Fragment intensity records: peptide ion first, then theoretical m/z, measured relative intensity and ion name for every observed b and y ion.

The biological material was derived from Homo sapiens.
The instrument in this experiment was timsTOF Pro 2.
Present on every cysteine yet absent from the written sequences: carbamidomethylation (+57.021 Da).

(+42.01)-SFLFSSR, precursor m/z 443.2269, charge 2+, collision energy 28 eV
349.183 <35.9> <y3>
390.202 <37.6> <b3>
496.251 <100.0> <y4>
609.336 <39.9> <y5>
756.404 <28.5> <y6>

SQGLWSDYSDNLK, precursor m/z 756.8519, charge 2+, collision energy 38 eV
374.240 <79.0> <y3>
386.203 <55.2> <b4>
489.267 <45.9> <y4>
572.283 <13.5> <b5>
576.299 <64.1> <y5>
659.315 <30.6> <b6>
739.362 <100.0> <y6>
854.389 <81.8> <y7>
937.405 <36.3> <b8>
941.421 <35.2> <y8>
1024.437 <45.6> <b9>
1127.500 <49.5> <y9>
1297.606 <41.3> <y11>

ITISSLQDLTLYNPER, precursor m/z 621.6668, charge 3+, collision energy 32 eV
215.139 <86.9> <b2>
401.214 <40.9> <y3>
515.257 <100.0> <y4>
615.371 <45.6> <b6>
678.321 <55.7> <y5>
681.357 <14.8> <y11++>
743.430 <65.4> <b7>
791.405 <58.3> <y6>
858.457 <44.3> <b8>
892.452 <40.9> <y7>
971.541 <26.2> <b9>
1120.563 <39.2> <y9>

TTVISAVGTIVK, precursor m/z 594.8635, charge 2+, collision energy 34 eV
203.103 <16.7> <b2>
302.171 <34.6> <b3>
359.265 <39.6> <y3>
415.255 <39.3> <b4>
460.313 <15.2> <y4>
502.287 <14.8> <b5>
517.334 <25.9> <y5>
573.324 <11.5> <b6>
616.403 <43.8> <y6>
672.393 <19.3> <b7>
687.440 <38.0> <y7>
729.414 <11.4> <b8>
774.472 <94.0> <y8>
830.462 <12.4> <b9>
887.556 <100.0> <y9>
986.624 <19.7> <y10>
1087.672 <14.0> <y11>

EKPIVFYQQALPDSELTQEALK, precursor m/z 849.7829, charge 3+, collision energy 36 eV
331.234 <35.6> <y3>
460.277 <51.3> <y4>
567.303 <55.2> <b9++>
567.350 <33.7> <b5>
588.335 <56.3> <y5>
602.822 <51.3> <b10++>
615.814 <100.0> <y11++>
659.364 <64.4> <b11++>
672.356 <57.9> <y12++>
689.383 <64.7> <y6>
714.419 <48.7> <b6>
765.404 <51.7> <b13++>
802.467 <26.8> <y7>
877.482 <50.6> <b7>
917.465 <36.4> <y16++>
1005.540 <35.3> <b8>
1018.542 <23.8> <y9>
1133.568 <30.6> <y10>
1133.599 <21.1> <b9>
1230.621 <23.0> <y11>
1317.720 <37.9> <b11>
1343.705 <25.7> <y12>

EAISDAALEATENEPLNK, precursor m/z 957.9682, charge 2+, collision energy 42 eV
314.171 <48.9> <b3>
374.240 <56.2> <y3>
401.203 <42.9> <b4>
471.293 <86.3> <y4>
516.230 <36.1> <b5>
587.267 <45.9> <b6>
600.335 <63.1> <y5>
658.304 <67.4> <b7>
714.378 <52.0> <y6>
771.388 <75.5> <b8>
843.421 <53.7> <y7>
900.431 <32.6> <b9>
944.468 <100.0> <y8>
971.468 <43.8> <b10>
1015.505 <48.1> <y9>
1072.516 <28.3> <b11>
1144.548 <33.1> <y10>
1201.558 <45.9> <b12>
1257.632 <34.3> <y11>
1328.669 <25.8> <y12>
1399.706 <21.0> <y13>
1444.644 <27.9> <b14>

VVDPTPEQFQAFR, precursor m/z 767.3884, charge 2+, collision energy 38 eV
314.171 <54.8> <b3>
322.187 <87.1> <y2>
512.271 <60.0> <b5>
668.352 <66.5> <y5>
796.410 <100.0> <y6>
1022.505 <65.8> <y8>
1123.553 <56.2> <y9>
1220.606 <90.3> <y10>
1335.633 <93.6> <y11>

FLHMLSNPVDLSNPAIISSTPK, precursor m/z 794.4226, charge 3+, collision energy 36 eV
244.166 <100.0> <y2>
345.213 <52.7> <y3>
398.219 <69.7> <b3>
432.245 <31.5> <y4>
457.271 <59.8> <y9++>
470.739 <77.6> <b8++>
514.293 <47.7> <y10++>
519.277 <51.0> <y5>
577.787 <66.8> <b10++>
614.351 <39.0> <y12++>
632.361 <20.8> <y6>
634.329 <58.5> <b11++>
671.864 <5.0> <y13++>
745.445 <25.7> <y7>
816.483 <55.2> <y8>
843.418 <25.7> <b7>
913.535 <44.4> <y9>
1027.578 <55.6> <y10>
1069.551 <54.8> <b20++>
1154.566 <51.0> <b10>
1267.650 <36.9> <b11>

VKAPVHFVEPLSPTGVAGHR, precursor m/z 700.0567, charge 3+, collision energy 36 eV
299.208 <25.5> <b3>
390.232 <80.3> <b7++>
397.717 <95.2> <y8++>
440.236 <92.0> <y4>
441.233 <91.0> <y9++>
539.305 <50.0> <y5>
552.814 <24.5> <b10++>
596.326 <78.2> <y6>
609.356 <100.0> <b11++>
632.388 <49.5> <b6>
652.872 <86.2> <b12++>
697.374 <59.0> <y7>
794.427 <91.0> <y8>
802.421 <75.0> <y15++>
878.525 <40.4> <b8>
881.459 <80.9> <y9>
936.000 <43.6> <y18++>
994.543 <64.4> <y10>
1007.567 <78.7> <b9>
1220.638 <49.5> <y12>

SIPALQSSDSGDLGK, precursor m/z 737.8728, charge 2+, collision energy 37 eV
298.176 <64.5> <b3>
317.218 <53.1> <y3>
369.213 <80.6> <b4>
432.245 <63.5> <y4>
482.297 <29.9> <b5>
489.267 <84.8> <y5>
576.299 <53.1> <y6>
610.356 <100.0> <b6>
691.326 <57.8> <y7>
778.358 <28.0> <y8>
784.420 <38.4> <b8>
865.390 <49.8> <y9>
993.448 <59.7> <y10>
1106.532 <34.1> <y11>
1177.570 <65.9> <y12>
1274.622 <36.5> <y13>
1328.633 <84.4> <b14>

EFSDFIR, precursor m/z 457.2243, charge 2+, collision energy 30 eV
288.203 <20.9> <y2>
435.271 <65.1> <y3>
550.298 <54.9> <y4>
637.330 <100.0> <y5>
784.399 <19.7> <y6>

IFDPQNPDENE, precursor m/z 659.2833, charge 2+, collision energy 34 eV
376.187 <100.0> <b3>
506.173 <39.2> <y4>
601.298 <29.7> <b5>
603.226 <49.3> <y5>
715.341 <42.7> <b6>
717.269 <35.3> <y6>
942.380 <29.7> <y8>
1056.463 <23.4> <b9>

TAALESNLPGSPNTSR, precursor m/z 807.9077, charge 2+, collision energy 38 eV
363.199 <38.4> <y3>
486.256 <4.1> <b5>
574.294 <65.3> <y5>
687.331 <42.0> <b7>
718.348 <53.1> <y7>
800.415 <40.8> <b8>
815.401 <100.0> <y8>
897.468 <44.1> <b9>
1042.528 <41.6> <y10>
1129.560 <25.7> <y11>

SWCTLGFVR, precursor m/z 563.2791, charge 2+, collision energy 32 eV
274.119 <48.8> <b2>
421.256 <100.0> <y3>
478.277 <77.9> <y4>
591.361 <30.8> <y5>
648.281 <44.8> <b5>
692.409 <73.2> <y6>
852.440 <39.0> <y7>